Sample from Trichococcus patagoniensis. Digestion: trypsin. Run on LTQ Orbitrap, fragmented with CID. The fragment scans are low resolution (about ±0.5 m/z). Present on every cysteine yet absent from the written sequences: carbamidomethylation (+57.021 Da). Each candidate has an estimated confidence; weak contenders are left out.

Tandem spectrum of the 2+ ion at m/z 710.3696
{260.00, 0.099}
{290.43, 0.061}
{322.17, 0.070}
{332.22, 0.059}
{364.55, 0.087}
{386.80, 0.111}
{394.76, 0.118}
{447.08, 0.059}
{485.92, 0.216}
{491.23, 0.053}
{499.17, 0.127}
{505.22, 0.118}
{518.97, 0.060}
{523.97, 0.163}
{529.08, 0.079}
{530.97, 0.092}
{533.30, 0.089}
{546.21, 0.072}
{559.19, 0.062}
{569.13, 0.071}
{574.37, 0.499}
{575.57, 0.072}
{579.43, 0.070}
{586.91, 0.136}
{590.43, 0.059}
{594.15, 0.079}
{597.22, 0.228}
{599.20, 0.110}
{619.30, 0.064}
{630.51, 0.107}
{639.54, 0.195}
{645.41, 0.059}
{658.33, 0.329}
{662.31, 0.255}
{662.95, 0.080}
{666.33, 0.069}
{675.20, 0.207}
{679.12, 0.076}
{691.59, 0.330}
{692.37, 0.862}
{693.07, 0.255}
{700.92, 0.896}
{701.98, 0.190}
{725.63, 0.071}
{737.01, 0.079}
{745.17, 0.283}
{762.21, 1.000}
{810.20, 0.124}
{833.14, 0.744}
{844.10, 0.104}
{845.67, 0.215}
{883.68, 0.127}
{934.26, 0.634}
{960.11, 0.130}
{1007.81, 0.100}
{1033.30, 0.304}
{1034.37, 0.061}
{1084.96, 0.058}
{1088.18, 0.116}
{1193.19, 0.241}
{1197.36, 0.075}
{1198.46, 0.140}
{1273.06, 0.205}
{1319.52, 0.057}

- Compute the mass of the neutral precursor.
  A neutral mass of 1418.725 Da follows from (m/z − 1.00728) × 2.

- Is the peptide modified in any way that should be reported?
  No, nothing to report.

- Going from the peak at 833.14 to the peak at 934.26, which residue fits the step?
  The residue matching the gap of 101.12 is threonine (T), residue mass 101.05.

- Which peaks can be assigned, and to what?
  {"332.22": "y3", "574.37": "y5", "675.20": "y6", "762.21": "y7", "833.14": "y8", "934.26": "y9", "1033.30": "y10", "1193.19": "y11", "597.22": "y11 2+", "386.80": "b3", "485.92": "b4", "586.91": "b5", "658.33": "b6", "745.17": "b7", "960.11": "b9", "1088.18": "b10", "569.13": "b5-H2O", "559.19": "a5", "700.92": "precursor-H2O 2+", "575.57": "y5 isotope", "1034.37": "y10 isotope"}

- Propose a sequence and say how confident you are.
    LLCVTASTNQNAK | 99%

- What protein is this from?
  Nuclease SbcCD subunit C (C8U37_1232, A0A2T5IBM3), residues 311 to 323.